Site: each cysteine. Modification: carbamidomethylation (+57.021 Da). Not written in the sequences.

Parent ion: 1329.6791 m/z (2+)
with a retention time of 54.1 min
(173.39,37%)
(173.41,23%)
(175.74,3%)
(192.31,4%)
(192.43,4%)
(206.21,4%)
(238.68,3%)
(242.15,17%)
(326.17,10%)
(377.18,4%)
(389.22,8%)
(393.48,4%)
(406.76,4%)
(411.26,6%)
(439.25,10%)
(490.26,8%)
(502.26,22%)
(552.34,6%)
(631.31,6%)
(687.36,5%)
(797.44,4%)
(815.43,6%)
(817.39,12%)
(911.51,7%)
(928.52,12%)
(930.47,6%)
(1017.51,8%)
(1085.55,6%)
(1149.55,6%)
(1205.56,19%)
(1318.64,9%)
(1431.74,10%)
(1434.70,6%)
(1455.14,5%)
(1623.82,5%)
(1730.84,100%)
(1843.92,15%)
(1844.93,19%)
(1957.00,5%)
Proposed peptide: IQFTPDLLPSDIIGMSIWEPETR
Confidence in the match: near certain, 99%
Also possible: none close
Mods: none
Molecular formula: C121H188N28O37S
Error: +1.0 ppm
Bond coverage: 14 of 22
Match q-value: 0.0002
Observed mass: 2657.344 Da
Order taken from the database: I1-Q2, P5-D6, P9-D11, G14-M15, P20-R23
Peaks accounted for: 242.15 (b(2)); 326.17 (int(PDL)); 389.22 (b(3)); 439.25 (int(PDLL)); 490.26 (b(4)); 502.26 (y(4)); 631.31 (y(5)); 815.43 (b(7)); 817.39 (y(6)); 928.52 (b(8)); 930.47 (y(7)); 1017.51 (y(8)); 1205.56 (y(10)); 1318.64 (y(11)); 1431.74 (y(12)); 1623.82 (b(15)-H2O); 1730.84 (y(15)); 1843.92 (y(16)); 1844.93 (y(16) iso1); 1957.00 (y(17))

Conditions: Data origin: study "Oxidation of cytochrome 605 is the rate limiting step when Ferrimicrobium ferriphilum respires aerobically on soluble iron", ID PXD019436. The sample was obtained from Ferrimicrobium acidiphilum DSM 19497. Conditions of this sample: run type: fraction series; strain: DSM 19497; material: cells; fraction: basic reverse phase fraction 03. Proteins were subjected to digestion with trypsin. Instrument = Orbitrap Fusion; fragmentation = HCD.